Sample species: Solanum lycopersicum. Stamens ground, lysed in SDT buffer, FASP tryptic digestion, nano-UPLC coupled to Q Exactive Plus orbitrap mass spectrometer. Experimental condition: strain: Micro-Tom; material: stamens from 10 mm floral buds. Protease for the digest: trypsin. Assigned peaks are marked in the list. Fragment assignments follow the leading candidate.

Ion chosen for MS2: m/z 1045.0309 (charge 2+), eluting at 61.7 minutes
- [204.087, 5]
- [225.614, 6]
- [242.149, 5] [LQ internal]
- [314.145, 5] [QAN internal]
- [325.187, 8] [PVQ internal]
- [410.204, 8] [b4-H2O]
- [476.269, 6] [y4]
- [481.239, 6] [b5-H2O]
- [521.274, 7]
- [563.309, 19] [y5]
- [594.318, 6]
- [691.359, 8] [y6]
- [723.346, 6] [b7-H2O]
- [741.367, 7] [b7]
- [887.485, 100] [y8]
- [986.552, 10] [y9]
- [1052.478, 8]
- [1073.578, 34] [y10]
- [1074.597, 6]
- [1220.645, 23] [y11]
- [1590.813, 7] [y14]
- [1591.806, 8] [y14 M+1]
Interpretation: EGLQANQQFSVPVQSTVEK (very high)
Modifications: none
Elemental formula: C90H145N25O32
Calculated mass: 2088.0487 Da
Error: -0.7 ppm
Share of listed intensity explained: 87%
Backbone bonds with an ion: 9 of 18
Organism: Solanum lycopersicum
Measured neutral mass: 2088.047 Da
Order not fixed by the main ion series: E1-A5, N6-Q7, P12-V13, T16-K19